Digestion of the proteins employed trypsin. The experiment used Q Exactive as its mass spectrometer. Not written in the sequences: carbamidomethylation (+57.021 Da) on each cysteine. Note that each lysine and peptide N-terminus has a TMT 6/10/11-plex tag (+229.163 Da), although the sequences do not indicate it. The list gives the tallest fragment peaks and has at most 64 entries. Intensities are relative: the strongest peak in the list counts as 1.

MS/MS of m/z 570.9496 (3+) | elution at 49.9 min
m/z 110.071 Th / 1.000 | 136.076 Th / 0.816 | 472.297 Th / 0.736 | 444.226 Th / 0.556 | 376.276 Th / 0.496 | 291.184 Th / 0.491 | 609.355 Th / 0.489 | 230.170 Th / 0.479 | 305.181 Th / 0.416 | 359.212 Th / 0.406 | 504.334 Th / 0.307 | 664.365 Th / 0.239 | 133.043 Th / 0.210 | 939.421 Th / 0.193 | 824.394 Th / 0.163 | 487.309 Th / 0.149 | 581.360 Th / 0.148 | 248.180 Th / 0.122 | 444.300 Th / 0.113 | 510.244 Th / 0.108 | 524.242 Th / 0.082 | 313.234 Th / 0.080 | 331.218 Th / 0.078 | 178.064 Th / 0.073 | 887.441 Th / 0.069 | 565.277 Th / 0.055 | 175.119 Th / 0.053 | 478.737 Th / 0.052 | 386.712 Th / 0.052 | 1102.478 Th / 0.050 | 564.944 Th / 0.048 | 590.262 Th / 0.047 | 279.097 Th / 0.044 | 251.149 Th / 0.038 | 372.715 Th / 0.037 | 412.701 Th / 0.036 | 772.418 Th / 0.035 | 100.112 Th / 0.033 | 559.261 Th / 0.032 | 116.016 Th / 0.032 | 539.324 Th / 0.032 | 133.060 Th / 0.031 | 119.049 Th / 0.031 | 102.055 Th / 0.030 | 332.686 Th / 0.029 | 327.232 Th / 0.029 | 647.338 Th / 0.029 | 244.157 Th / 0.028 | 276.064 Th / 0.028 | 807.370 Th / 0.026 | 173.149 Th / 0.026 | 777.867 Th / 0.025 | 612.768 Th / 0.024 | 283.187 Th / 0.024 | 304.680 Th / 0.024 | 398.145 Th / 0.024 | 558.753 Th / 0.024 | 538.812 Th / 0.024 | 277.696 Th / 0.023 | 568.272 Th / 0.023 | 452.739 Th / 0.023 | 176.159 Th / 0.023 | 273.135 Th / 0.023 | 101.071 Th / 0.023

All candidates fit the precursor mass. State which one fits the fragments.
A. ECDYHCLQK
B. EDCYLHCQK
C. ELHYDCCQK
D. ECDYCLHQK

Answer C: ELHYDCCQK.

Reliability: 99%
Peaks accounted for: 376.276: y1 | 504.334: y2 | 664.365: y3 | 332.686: y3^2+ | 824.394: y4 | 412.701: y4^2+ | 939.421: y5 | 1102.478: y6 | 359.212: b1 | 472.297: b2 | 609.355: b3 | 305.181: b3^2+ | 772.418: b4 | 386.712: b4^2+ | 887.441: b5 | 444.226: b5^2+ | 524.242: b6^2+ | 487.309: y2-17 | 244.157: y2-17^2+ | 647.338: y3-17 | 807.370: y4-17 | 331.218: a1 | 444.300: a2 | 581.360: a3 | 564.944: parent-18^3+ | 565.277: parent-17^3+ | 251.149: int LH | 276.064: int DC | 279.097: int YD | 101.071: immonium Q | 102.055: immonium E | 110.071: immonium H | 133.043: immonium C(cam) | 136.076: immonium Y | 230.170: intact tag